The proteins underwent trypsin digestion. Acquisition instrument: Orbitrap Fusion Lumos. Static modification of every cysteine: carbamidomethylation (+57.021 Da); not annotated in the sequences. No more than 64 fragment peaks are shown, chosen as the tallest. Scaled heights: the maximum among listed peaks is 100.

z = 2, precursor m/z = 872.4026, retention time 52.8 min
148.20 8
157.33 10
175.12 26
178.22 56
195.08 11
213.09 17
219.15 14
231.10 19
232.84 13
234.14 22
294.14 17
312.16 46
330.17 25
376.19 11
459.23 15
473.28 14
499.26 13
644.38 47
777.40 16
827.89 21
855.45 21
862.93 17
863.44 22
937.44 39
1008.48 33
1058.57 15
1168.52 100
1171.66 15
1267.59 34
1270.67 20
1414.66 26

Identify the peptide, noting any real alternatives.
1. ETVFVCASCNQTLSK (99%)

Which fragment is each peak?
213.09 -> b2-H2O, 231.10 -> b2, 234.14 -> y2, 312.16 -> b3-H2O, 330.17 -> b3, 459.23 -> b4-H2O, 937.44 -> y8, 1008.48 -> y9, 1168.52 -> y10, 1267.59 -> y11, 1414.66 -> y12